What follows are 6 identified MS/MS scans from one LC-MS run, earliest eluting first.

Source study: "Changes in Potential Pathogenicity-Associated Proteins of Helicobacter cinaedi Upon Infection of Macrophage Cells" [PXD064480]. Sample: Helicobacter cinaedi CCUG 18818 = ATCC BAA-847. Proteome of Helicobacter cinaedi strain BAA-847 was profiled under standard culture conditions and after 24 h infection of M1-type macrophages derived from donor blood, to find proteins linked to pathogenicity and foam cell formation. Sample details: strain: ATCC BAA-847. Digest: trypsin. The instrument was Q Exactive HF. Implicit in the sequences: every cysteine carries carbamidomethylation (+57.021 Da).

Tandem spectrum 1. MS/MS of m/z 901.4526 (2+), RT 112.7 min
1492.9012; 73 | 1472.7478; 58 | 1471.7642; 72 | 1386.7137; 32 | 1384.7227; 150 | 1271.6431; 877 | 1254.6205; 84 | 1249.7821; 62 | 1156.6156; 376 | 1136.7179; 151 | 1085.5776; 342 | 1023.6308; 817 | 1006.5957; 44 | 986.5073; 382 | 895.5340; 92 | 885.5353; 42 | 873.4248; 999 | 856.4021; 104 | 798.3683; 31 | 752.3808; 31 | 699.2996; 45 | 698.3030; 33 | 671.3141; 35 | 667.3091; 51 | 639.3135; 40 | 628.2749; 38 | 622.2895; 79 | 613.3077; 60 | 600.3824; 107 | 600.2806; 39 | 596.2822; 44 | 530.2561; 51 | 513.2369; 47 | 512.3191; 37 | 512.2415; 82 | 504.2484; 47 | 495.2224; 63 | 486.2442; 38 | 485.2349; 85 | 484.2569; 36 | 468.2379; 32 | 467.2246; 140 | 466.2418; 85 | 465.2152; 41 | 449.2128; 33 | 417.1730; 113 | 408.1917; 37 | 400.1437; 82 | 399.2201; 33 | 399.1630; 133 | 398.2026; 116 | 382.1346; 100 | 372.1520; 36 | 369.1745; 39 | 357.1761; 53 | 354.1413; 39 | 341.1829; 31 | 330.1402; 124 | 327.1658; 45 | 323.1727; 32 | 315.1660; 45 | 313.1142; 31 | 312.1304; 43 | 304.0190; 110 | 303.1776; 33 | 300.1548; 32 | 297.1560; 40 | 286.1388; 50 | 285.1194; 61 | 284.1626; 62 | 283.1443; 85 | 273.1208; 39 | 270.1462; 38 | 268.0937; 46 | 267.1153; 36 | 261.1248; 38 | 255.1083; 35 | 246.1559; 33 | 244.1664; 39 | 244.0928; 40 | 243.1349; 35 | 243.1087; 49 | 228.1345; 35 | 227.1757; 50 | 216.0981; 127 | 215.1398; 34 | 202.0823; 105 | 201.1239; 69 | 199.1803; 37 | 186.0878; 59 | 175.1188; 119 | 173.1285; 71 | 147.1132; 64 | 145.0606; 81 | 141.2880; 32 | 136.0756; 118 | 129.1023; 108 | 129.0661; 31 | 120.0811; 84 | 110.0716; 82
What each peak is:
ion	m/z
F immonium	120.0811
internal GA	129.0661
Y immonium	136.0756
b_2	145.0606
internal SI-CO	173.1285
y_1	175.1188
internal AN	186.0878
internal SI	201.1239
internal NS	202.0823
b_3	216.0981
internal GAN	243.1087
y_2	246.1559
internal ANS-H2O	255.1083
internal PY	261.1248
internal ANS	273.1208
internal N[+0.9840]AV	286.1388
internal NSI-H2O	297.1560
internal IN[+0.9840]A	300.1548
b_4-H2O	312.1304
b_4-NH3	313.1142
internal NSI	315.1660
b_4	330.1402
b_5-H2O	399.1630
b_5-NH3	400.1437
internal PYF	408.1917
b_5	417.1730
y_4-NH3	449.2128
internal PYFG	465.2152
y_4	466.2418
b_6-H2O	512.2415
b_6	530.2561
y_5-NH3	596.2822
y_5	613.3077
internal PYFGY	628.2749
b_8-H2O	698.3030
b_8-NH3	699.2996
b_9-NH3	798.3683
y_7-NH3	856.4021
y_7	873.4248
y_8	986.5073
y_9	1085.5776
y_10	1156.6156
y_11-NH3	1254.6205
y_11	1271.6431
y_12	1384.7227
y_13	1471.7642
ID: SGANSIN[+0.9840]AVIPYFGYAR selected as M+1
ID confidence: very likely, 90%
Next best: none close
Theoretical neutral mass: 1799.8842 Da; Observed mass: 1800.891 Da (M+1 peak)

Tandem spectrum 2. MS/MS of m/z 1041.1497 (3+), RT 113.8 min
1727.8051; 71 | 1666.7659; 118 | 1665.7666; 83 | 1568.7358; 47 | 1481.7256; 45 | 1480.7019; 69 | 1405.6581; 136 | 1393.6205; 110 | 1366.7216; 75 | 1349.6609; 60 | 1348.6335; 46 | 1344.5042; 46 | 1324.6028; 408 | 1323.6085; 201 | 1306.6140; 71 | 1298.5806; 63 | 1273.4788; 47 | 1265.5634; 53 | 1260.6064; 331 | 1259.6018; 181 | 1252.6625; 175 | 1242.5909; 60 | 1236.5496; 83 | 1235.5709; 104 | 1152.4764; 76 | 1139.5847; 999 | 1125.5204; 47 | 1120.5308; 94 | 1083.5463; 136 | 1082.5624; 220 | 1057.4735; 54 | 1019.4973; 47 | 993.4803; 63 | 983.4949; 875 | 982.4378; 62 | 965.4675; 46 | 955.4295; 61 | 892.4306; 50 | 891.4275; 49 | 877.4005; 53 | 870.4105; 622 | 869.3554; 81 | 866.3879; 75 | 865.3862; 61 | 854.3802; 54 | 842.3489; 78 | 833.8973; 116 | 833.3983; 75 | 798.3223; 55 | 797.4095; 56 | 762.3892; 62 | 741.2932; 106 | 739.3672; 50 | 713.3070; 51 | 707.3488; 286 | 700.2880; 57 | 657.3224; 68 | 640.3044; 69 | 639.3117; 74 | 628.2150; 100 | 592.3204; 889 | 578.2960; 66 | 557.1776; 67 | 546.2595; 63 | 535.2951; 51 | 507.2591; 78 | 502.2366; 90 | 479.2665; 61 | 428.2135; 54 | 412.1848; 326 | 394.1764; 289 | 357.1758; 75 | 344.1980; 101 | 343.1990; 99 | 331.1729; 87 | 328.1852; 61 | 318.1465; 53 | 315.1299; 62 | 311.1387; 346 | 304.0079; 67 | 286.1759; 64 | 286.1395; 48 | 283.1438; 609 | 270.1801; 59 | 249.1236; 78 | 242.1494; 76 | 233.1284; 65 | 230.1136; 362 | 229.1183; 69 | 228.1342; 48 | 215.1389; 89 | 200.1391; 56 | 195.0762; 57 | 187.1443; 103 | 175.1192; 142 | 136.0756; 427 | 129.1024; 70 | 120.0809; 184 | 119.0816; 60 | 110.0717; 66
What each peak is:
ion	m/z
H immonium	110.0717
F immonium	120.0809
Y immonium	136.0756
y_1	175.1192
internal TL-CO	187.1443
internal NL-CO	200.1391
internal TL	215.1389
internal NL	228.1342
internal IQ	242.1494
internal FT	249.1236
internal LGV	270.1801
a_2	283.1438
internal TLA	286.1759
b_2	311.1387
b_3-H2O	394.1764
b_3	412.1848
b_4-H2O	507.2591
y_5	535.2951
b_5-H2O	578.2960
y_6	592.3204
y_7	707.3488
b_15-NH3²⁺	869.3554
y_8	870.4105
y_9	983.4949
y_10	1082.5624
y_11	1139.5847
b_10	1152.4764
y_12	1252.6625
b_11	1265.5634
y_24²⁺	1298.5806
y_13	1366.7216
b_12	1393.6205
y_26²⁺	1405.6581
y_16	1727.8051
ID: YFTLACDSGHIQSCNNLGVLYDGGFGVR selected as M+1
ID confidence: near certain, 99%
Next best: none close
Theoretical neutral mass: 3119.4229 Da; Observed mass: 3120.427 Da (M+1 peak)

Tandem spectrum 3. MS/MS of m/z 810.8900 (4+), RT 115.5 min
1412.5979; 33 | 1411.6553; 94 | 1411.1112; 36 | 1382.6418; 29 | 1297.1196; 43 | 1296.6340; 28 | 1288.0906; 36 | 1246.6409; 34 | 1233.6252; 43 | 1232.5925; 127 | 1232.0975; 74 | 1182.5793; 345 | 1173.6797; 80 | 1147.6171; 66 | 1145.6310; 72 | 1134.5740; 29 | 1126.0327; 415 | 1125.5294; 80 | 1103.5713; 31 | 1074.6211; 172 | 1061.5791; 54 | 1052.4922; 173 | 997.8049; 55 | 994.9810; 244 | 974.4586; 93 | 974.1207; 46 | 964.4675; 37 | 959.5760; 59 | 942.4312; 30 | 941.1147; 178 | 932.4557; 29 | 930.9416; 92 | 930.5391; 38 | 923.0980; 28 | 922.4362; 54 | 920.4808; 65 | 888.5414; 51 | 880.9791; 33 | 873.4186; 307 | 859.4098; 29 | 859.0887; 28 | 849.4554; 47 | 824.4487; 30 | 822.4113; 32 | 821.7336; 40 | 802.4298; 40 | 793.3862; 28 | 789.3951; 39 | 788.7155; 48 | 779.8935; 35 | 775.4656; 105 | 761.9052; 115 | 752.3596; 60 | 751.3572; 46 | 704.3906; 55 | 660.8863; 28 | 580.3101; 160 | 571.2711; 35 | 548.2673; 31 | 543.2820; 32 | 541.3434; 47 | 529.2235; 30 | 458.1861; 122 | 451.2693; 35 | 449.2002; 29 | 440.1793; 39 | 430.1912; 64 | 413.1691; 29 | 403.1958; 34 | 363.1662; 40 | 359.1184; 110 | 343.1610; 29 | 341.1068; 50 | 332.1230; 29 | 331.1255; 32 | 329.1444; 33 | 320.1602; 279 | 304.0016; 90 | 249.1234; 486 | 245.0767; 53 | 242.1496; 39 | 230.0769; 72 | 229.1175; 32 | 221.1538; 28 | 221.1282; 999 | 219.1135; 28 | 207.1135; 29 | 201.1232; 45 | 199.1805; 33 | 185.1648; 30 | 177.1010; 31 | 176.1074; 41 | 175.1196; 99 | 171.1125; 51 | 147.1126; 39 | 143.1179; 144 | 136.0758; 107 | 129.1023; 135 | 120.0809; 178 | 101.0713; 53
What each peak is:
ion	m/z
F immonium	120.0809
Y immonium	136.0758
internal AV-CO	143.1179
internal AV	171.1125
y_1	175.1196
internal EV-CO	201.1232
internal FA	219.1135
a_2	221.1282
internal EV	229.1175
internal GGD	230.0769
internal DE	245.0767
b_2	249.1234
b_3	320.1602
internal VGGD	329.1444
internal GGDE	359.1184
y_3	451.2693
y_4	580.3101
y_6	752.3596
y_19³⁺	788.7155
y_20³⁺	821.7336
y_14²⁺	873.4186
y_15-NH3²⁺	922.4362
y_15²⁺	930.9416
y_24³⁺	941.1147
y_25³⁺	974.1207
y_25³⁺ isotope	974.4586
y_16²⁺	994.9810
y_26³⁺	997.8049
y_17²⁺	1052.4922
y_9	1125.5294
y_18²⁺	1126.0327
y_19²⁺	1182.5793
y_20²⁺	1232.0975
y_20²⁺ isotope	1232.5925
y_21-NH3²⁺	1288.0906
y_21²⁺	1296.6340
y_23²⁺	1382.6418
ID: TFAVGGDEVIFDKDGMYLRPFEGDEYIR selected as M+1
ID confidence: near certain, 99%
Next best: none close
Theoretical neutral mass: 3238.5281 Da; Observed mass: 3239.531 Da (M+1 peak)

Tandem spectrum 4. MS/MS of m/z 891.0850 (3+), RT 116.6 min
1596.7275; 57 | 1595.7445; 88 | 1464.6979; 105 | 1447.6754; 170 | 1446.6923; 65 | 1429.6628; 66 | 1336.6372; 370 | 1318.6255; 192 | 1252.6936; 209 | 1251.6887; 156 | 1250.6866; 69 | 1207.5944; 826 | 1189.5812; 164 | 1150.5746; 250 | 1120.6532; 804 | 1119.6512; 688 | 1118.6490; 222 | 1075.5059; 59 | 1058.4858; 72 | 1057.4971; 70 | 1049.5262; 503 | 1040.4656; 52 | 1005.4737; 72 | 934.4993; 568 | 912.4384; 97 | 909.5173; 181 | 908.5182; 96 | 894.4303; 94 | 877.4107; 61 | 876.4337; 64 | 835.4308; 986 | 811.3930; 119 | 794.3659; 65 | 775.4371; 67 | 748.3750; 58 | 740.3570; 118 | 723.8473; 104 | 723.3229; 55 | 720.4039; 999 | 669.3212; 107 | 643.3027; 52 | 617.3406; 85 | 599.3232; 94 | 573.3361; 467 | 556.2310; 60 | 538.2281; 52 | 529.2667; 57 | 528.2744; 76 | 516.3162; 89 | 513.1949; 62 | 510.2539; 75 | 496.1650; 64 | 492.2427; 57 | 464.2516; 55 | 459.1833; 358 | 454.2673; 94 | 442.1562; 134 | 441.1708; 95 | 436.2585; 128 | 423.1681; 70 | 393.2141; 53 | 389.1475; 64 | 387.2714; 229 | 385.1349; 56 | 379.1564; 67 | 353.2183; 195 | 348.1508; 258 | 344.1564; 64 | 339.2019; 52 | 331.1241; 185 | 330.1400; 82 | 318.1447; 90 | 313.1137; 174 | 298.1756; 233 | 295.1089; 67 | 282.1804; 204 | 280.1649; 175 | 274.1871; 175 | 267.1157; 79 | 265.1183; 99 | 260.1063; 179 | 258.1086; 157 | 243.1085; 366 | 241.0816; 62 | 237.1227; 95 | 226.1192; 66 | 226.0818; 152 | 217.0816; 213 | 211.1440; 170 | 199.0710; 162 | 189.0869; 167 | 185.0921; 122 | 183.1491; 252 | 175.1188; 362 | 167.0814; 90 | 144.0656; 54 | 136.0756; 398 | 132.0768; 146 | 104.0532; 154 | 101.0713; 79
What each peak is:
ion	m/z
Q immonium	101.0713
M immonium	104.0532
Y immonium	136.0756
y_1	175.1188
internal PI-CO	183.1491
a_2	189.0869
b_2-H2O	199.0710
internal PI	211.1440
b_2	217.0816
internal QP	226.1192
internal TY-CO	237.1227
internal NQ	243.1085
internal QE	258.1086
internal MQ	260.1063
internal TY	265.1183
internal YM-CO	267.1157
y_2	274.1871
internal PIA	282.1804
internal YM	295.1089
b_3-H2O	313.1137
b_3	331.1241
internal QPI	339.2019
internal TNQ	344.1564
internal PIAA	353.2183
y_3	387.2714
internal MQE	389.1475
internal YMQ	423.1681
b_4-H2O	441.1708
b_4-NH3	442.1562
internal PIAAT	454.2673
b_4	459.1833
y_4	516.3162
b_5-H2O	538.2281
b_5	556.2310
y_5	573.3361
b_6	669.3212
y_6	720.4039
y_13-H2O²⁺	723.8473
b_7	740.3570
b_8-NH3	794.3659
b_8	811.3930
y_7	835.4308
b_9-H2O	894.4303
b_9	912.4384
y_8	934.4993
y_9	1049.5262
b_10-H2O	1057.4971
b_10-NH3	1058.4858
b_10	1075.5059
y_10	1150.5746
y_11-H2O	1189.5812
y_11	1207.5944
y_12-H2O	1318.6255
y_12	1336.6372
y_13-H2O	1446.6923
y_13-NH3	1447.6754
y_13	1464.6979
y_14	1595.7445
ID: DTNQPIAATYMQEGTDVDFGEIVR selected as M+1
ID confidence: near certain, 99%
Next best: none close
Theoretical neutral mass: 2669.2279 Da; Observed mass: 2670.233 Da (M+1 peak)

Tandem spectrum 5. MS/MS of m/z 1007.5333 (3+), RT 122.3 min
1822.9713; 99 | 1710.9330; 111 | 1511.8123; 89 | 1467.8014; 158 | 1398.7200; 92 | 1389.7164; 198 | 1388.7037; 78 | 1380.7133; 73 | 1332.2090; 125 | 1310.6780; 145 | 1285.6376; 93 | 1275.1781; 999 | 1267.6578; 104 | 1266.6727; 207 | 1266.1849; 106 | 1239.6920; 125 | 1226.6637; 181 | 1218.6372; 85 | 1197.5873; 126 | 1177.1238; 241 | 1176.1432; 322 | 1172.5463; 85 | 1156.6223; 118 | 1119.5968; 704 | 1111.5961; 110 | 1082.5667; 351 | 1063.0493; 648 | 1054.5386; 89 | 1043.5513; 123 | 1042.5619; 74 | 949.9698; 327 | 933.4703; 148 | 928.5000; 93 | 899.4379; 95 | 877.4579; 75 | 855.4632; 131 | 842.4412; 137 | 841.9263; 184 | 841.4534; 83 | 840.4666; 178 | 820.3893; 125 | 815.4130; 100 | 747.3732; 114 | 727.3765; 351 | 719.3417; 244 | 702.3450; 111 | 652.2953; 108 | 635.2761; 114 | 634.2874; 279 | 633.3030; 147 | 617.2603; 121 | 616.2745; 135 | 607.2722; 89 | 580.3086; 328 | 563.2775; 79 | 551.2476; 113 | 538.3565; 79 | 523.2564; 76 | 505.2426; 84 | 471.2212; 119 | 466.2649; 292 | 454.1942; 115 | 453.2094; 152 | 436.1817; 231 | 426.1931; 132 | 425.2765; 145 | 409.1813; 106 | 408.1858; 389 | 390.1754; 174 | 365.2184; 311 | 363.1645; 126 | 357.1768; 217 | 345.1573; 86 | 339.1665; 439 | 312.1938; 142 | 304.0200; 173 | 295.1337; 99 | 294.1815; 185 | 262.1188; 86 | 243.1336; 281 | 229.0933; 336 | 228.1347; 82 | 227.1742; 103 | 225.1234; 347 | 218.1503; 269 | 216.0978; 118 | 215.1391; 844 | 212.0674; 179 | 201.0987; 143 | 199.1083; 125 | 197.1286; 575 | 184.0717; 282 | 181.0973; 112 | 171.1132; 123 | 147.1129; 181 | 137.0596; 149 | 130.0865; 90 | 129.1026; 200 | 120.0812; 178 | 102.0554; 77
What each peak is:
ion	m/z
a_1	102.0554
F immonium	120.0812
y_1-H2O	129.1026
y_1-NH3	130.0865
y_1	147.1129
internal PT-CO	171.1132
internal PT-H2O	181.0973
internal PT	199.1083
internal NN-CO	201.0987
a_2	215.1391
internal NT	216.0978
y_2	218.1503
b_2-H2O	225.1234
internal LL	227.1742
internal LN	228.1347
internal NN	229.0933
b_2	243.1336
internal FN	262.1188
internal PTL-H2O	294.1815
internal PTL	312.1938
b_3-H2O	339.1665
internal FNT-H2O	345.1573
b_3	357.1768
internal FNT	363.1645
y_3	365.2184
internal PTLL	425.2765
b_4-H2O	453.2094
b_4-NH3	454.1942
y_4	466.2649
b_4	471.2212
internal PTLLL	538.3565
b_5-NH3	551.2476
y_5-NH3	563.2775
y_5	580.3086
b_6-NH3	652.2953
y_6	727.3765
y_7	840.4666
y_14²⁺	841.9263
b_15²⁺	855.4632
y_15²⁺	899.4379
y_16²⁺	949.9698
y_18-NH3²⁺	1054.5386
y_18²⁺	1063.0493
y_9	1082.5667
y_19²⁺	1119.5968
y_20²⁺	1176.1432
y_10	1197.5873
y_21²⁺	1226.6637
y_22-H2O²⁺	1266.1849
y_22-NH3²⁺	1266.6727
y_22²⁺	1275.1781
y_11	1310.6780
y_23²⁺	1332.2090
y_24-NH3²⁺	1380.7133
b_16	1822.9713
ID: ELNNPTLLLLTDRTDLDNQLFNTFAK selected as M+1
ID confidence: near certain, 99%
Next best: none close
Theoretical neutral mass: 3018.5662 Da; Observed mass: 3019.578 Da (M+1 peak)

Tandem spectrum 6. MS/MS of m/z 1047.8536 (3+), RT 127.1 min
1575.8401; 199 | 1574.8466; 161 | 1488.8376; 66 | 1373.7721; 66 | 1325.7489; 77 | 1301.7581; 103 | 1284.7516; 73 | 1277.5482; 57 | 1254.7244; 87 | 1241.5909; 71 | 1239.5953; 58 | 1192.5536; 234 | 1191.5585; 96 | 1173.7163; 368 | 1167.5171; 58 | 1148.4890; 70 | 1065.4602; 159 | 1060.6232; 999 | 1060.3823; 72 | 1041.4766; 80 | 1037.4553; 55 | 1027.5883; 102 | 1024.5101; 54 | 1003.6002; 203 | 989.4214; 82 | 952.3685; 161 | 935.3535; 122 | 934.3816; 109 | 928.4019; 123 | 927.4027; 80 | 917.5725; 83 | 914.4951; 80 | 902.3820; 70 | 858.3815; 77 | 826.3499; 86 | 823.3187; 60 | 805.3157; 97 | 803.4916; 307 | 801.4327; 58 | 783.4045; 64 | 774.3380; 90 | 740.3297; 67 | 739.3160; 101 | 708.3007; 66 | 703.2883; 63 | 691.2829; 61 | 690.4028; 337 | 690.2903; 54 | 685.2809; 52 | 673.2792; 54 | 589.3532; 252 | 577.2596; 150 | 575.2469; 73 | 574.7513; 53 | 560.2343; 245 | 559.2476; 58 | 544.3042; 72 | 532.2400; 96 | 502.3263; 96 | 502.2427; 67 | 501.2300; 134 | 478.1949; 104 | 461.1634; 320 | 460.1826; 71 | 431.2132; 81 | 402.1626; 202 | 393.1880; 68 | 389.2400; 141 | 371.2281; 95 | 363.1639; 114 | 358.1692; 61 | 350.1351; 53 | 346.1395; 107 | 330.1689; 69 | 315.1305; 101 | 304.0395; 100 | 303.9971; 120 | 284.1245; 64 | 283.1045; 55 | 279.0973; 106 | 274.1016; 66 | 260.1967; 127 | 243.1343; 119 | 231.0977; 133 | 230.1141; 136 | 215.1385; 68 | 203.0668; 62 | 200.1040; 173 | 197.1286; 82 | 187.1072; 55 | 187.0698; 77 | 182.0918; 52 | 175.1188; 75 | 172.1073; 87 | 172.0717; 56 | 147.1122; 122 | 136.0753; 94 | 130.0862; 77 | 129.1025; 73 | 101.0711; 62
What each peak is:
ion	m/z
a_1	101.0711
y_1-H2O	129.1025
y_1-NH3	130.0862
Y immonium	136.0753
y_1	147.1122
internal GN	172.0717
a_2	172.1073
b_2-H2O	182.0918
internal EG	187.0698
internal VS	187.1072
internal IT-H2O	197.1286
b_2	200.1040
internal SD	203.0668
internal IT	215.1385
internal TE	231.0977
internal EI	243.1343
y_2	260.1967
internal SDA	274.1016
internal YD	279.0973
internal DAQ	315.1305
b_3-NH3	346.1395
internal AYD	350.1351
internal GNVS	358.1692
b_3	363.1639
y_3-H2O	371.2281
y_3	389.2400
internal TEGN	402.1626
internal TSLE	431.2132
b_4-H2O	460.1826
b_4-NH3	461.1634
b_4	478.1949
y_4	502.3263
b_5-H2O	559.2476
b_5-NH3	560.2343
b_5	577.2596
y_5	589.3532
b_6-H2O	690.2903
y_6	690.4028
b_6-NH3	691.2829
b_6	708.3007
y_7	803.4916
b_7-H2O	805.3157
b_7	823.3187
y_18-NH3²⁺	914.4951
b_8-NH3	935.3535
b_8	952.3685
y_9	1003.6002
a_9	1037.4553
y_10	1060.6232
b_9	1065.4602
b_10-H2O	1148.4890
y_11	1173.7163
b_11-H2O	1277.5482
y_12-NH3	1284.7516
y_12	1301.7581
y_15	1574.8466
y_15 isotope	1575.8401
ID: QAYDVMDEITEGNVSDAQIGSILTSLEIK selected as M+2
ID confidence: near certain, 98%
Next best: none close
Theoretical neutral mass: 3138.5278 Da; Observed mass: 3140.539 Da (M+2 peak)